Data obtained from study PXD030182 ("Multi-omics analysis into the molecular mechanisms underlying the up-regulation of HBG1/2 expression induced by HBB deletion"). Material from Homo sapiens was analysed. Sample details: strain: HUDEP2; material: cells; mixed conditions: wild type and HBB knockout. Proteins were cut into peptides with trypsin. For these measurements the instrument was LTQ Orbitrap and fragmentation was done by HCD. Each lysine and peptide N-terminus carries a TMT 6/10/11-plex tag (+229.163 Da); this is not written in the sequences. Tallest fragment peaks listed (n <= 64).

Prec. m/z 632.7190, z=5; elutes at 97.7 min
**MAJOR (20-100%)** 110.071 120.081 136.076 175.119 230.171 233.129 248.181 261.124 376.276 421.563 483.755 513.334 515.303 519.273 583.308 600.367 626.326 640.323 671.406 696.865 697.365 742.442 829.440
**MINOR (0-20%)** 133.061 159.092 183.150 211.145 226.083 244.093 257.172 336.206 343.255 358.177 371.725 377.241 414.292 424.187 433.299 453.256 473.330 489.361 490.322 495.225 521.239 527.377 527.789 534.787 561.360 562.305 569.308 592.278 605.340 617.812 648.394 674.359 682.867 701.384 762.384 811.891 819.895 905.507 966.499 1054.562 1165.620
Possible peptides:
#1 IGDWQHAQNIMDQMPPYYAASHK	confident
Matched intensity: 70%
Backbone bonds with an ion: 20 of 22
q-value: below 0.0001
From protein: THO complex subunit 2 (THOC2, Q8NI27)
Residues: 355-377
Protein's organism: Homo sapiens
Observed mass: 3158.559 Da
Order not shown by the fragments: G2-D3, Q8-N9
Marked peaks: 376.276 is y1, 513.334 is y2, 257.172 is y2++, 600.367 is y3, 671.406 is y4, 336.206 is y4++, 742.442 is y5, 371.725 is y5++, 905.507 is y6, 453.256 is y6++, 534.787 is y7++, 1165.620 is y8, 421.563 is y9+++, 697.365 is y10++, 343.255 is b1, 515.303 is b3, 701.384 is b4, 829.440 is b5, 966.499 is b6, 483.755 is b6++, 519.273 is b7++, 640.323 is b9++, 696.865 is b10++, 762.384 is b11++, 819.895 is b12++, 233.129 is int(PY-CO), 244.093 is int(DQ), 261.124 is int(PY), 358.177 is int(PPY), 424.187 is int(PYY), 495.225 is int(PYYA), 521.239 is int(PPYY), 592.278 is int(PPYYA), 110.071 is immonium H, 136.076 is immonium Y, 159.092 is immonium W, 230.171 is intact tag